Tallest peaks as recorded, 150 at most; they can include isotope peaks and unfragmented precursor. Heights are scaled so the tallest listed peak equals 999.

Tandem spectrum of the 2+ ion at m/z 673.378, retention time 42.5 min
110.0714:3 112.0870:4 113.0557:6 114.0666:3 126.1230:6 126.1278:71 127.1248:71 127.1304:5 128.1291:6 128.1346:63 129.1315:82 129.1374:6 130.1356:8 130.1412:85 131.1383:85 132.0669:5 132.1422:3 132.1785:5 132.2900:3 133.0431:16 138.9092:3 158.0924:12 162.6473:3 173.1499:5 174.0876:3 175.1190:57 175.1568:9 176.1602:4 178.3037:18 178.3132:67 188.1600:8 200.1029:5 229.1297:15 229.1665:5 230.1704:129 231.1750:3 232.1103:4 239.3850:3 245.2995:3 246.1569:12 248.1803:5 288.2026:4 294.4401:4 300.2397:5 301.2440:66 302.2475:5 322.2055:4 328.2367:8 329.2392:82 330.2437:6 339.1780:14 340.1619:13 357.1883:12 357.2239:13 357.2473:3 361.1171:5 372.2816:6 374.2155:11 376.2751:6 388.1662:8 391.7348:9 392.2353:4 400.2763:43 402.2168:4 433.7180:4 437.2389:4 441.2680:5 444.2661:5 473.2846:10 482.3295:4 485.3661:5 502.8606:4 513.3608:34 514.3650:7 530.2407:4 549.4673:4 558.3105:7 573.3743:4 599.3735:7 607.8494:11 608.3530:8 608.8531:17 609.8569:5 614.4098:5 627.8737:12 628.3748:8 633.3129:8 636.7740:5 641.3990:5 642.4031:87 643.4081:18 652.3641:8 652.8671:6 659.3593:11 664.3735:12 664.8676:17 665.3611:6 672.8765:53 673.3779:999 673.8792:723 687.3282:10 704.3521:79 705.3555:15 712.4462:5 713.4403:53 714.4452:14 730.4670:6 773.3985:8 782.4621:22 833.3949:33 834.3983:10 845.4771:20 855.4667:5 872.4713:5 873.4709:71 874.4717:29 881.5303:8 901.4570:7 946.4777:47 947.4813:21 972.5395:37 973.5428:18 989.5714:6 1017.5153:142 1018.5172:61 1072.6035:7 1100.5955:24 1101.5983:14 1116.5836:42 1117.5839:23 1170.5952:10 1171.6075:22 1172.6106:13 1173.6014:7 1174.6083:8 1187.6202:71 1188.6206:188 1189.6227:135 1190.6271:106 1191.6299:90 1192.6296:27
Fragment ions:
175.1190 → y1 +R
246.1569 → y2 +A
374.2155 → y3 +Q
473.2846 → y4 +V
633.3129 → y5 +C[Carbamidomethyl]
704.3521 → y6 +A
833.3949 → y7 +E
946.4777 → y8 +L
1017.5153 → y9 +A
329.2392 → b1 +[TMT6plex]-V
400.2763 → b2 +A
513.3608 → b3 +L
642.4031 → b4 +E
713.4403 → b5 +A
873.4709 → b6 +C[Carbamidomethyl]
972.5395 → b7 +V
1100.5955 → b8 +Q
158.0924 → y1-NH3
229.1297 → y2-NH3
357.1883 → y3-NH3
687.3282 → y6-NH3
855.4667 → b6-H2O
301.2440 → a1
372.2816 → a2
485.3661 → a3
614.4098 → a4
845.4771 → a6
1072.6035 → a8
664.3735 → prec-H2O++
664.8676 → prec-NH3++
673.3779 → prec++
200.1029 → QA internal
361.1171 → EAC[Carbamidomethyl] internal
388.1662 → C[Carbamidomethyl]VQ internal
112.0870 → imm. R-NH3
133.0431 → imm. C(cam)
230.1704 → whole tag
126.1230 → reporter ion
126.1278 → reporter ion
127.1248 → reporter ion
127.1304 → reporter ion
128.1291 → reporter ion
128.1346 → reporter ion
129.1315 → reporter ion
129.1374 → reporter ion
130.1356 → reporter ion
130.1412 → reporter ion
131.1383 → reporter ion
132.1422 → reporter ion 13C
231.1750 → whole tag 13C
302.2475 → a1 13C
330.2437 → b1 13C
514.3650 → b3 13C
643.4081 → b4 13C
673.8792 → prec++ 13C
705.3555 → y6 13C
714.4452 → b5 13C
834.3983 → y7 13C
874.4717 → b6 13C
947.4813 → y8 13C
973.5428 → b7 13C
1018.5172 → y9 13C
1101.5983 → b8 13C
Possible identities:
* [TMT6plex]-VALEAC[Carbamidomethyl]VQAR, very high, 99%
Mods: a TMT 6/10/11-plex tag on the N-terminus and carbamidomethylation on C6
Elemental formula: C54[13C]4H101N16[15N]O17S
From protein: Ribulose bisphosphate carboxylase large chain (rbcL, O03042)
Species: Arabidopsis thaliana
Neutral mass: 1344.741 Da

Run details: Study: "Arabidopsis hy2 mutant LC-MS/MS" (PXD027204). Source species: Arabidopsis thaliana. Conditions of this sample: strain: Col-4; material: seedlings; genotype: wild type; medium: half-strength Murashige and Skoog, 1% sucrose, agar; fraction: 5. Digestion protease: trypsin. Acquisition: HCD on Orbitrap Fusion Lumos.